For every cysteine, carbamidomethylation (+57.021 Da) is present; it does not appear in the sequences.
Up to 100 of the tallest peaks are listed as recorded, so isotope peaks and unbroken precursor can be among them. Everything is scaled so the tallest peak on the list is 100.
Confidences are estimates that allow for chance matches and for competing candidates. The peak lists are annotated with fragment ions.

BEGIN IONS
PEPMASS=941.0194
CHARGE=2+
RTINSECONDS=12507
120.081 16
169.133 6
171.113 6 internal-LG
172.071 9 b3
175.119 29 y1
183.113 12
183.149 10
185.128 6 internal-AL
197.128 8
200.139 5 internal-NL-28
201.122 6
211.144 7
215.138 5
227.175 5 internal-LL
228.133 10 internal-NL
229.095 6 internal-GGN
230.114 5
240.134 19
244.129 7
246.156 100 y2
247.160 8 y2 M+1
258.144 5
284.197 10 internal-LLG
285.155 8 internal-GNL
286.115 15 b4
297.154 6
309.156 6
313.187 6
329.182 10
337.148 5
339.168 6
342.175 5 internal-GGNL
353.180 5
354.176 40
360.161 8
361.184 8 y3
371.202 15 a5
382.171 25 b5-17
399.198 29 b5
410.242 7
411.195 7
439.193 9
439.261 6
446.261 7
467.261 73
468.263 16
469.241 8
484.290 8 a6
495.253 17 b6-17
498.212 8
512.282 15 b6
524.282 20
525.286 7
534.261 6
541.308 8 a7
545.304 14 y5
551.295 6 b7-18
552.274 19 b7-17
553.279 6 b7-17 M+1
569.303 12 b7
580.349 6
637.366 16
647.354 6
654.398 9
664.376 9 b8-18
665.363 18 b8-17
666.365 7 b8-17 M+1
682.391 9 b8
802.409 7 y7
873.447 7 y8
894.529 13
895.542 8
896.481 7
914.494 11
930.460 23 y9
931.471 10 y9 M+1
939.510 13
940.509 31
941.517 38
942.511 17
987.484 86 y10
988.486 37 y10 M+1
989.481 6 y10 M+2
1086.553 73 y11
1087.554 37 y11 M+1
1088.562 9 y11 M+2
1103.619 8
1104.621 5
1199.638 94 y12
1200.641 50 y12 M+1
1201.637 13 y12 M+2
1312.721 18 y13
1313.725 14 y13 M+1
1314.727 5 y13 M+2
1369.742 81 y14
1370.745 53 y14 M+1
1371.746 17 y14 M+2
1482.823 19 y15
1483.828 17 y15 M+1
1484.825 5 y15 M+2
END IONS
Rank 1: GGGNLLGIIVGGAQEALDAR
Est. probability: 99%
Chemical formula: C80H137N25O27; Theoretical neutral mass: 1880.0116 Da; Mass error: +6.7 ppm; Intensity explained: 67%; Cleavages seen: 15 of 19; Species: Homo sapiens; Observed mass: 1880.024 Da; Order not shown by the fragments: Q14-E15, A16-L17

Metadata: Species sampled: Homo sapiens. Conditions of this sample: material: breast tumour tissue (FFPE) spiked with super-SILAC mix. Proteolysis: trypsin. Frag. method: HCD.